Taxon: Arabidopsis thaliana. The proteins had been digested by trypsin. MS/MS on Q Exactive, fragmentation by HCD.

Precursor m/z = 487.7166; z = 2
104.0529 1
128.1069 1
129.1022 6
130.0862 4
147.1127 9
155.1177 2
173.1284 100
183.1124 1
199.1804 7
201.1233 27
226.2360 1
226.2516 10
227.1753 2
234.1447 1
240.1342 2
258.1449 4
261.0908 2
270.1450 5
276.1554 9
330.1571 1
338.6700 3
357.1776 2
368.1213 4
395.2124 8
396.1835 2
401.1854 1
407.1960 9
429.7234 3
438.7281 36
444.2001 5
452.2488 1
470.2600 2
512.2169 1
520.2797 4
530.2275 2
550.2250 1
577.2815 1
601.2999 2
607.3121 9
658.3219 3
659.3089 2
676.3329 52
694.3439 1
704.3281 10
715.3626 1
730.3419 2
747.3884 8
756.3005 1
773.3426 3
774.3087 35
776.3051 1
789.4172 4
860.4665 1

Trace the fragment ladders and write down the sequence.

The precursor m/z of 487.7166 at charge 2+ translates to a neutral mass of 973.419 Da.

Here is the y series, read from the C-terminus and starting from water plus a proton (19.018):
y1 147.1127: +128.0949 = K
y2 276.1554: +129.0427 = E
y3 407.1960: +131.0406 = M
y4 520.2797: +113.0837 = L/I
y5 607.3121: +87.0324 = S
y6 774.3087: +166.9966 = S(+79.97)
Last y ion to MH+: 200.12 = tentatively L/I + S, or T + V, order unknown

The b ladder begins at 1.007 (a proton) and is read from the N-terminus:
b2 201.1233: +200.1160 = tentatively L/I + S, or T + V, order unknown
b3 368.1213: +166.9980 = S(+79.97)

These steps get as far as (200.1160 Da)S(ph)SLMEK, leaving the gaps open. L is written for L/I.

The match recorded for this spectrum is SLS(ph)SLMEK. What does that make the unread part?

200.1160 = SL (calculated 200.116)
Whole peptide: calculated 973.419 Da, measured 973.419.

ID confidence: 99%
Fragment matches: 147.1127 -> y(1) +K | 276.1554 -> y(2) +E | 407.1960 -> y(3) +M | 520.2797 -> y(4) +L | 607.3121 -> y(5) +S | 774.3087 -> y(6) +S(ph) | 444.2001 -> y(7)^2 +L | 201.1233 -> b(2) +SL | 368.1213 -> b(3) +S(ph) | 129.1022 -> y(1)-H2O | 130.0862 -> y(1)-NH3 | 258.1449 -> y(2)-H2O | 676.3329 -> y(6)-H3PO4 | 756.3005 -> y(6)-H2O | 338.6700 -> y(6)-H3PO4^2 | 789.4172 -> y(7)-H3PO4 | 395.2124 -> y(7)-H3PO4^2 | 183.1124 -> b(2)-H2O | 270.1450 -> b(3)-H3PO4 | 357.1776 -> b(4)-H3PO4 | 470.2600 -> b(5)-H3PO4 | 550.2250 -> b(5)-H2O | 601.2999 -> b(6)-H3PO4 | 730.3419 -> b(7)-H3PO4 | 173.1284 -> a(2) | 438.7281 -> parent-H3PO4^2 | 261.0908 -> internal ME | 104.0529 -> imm M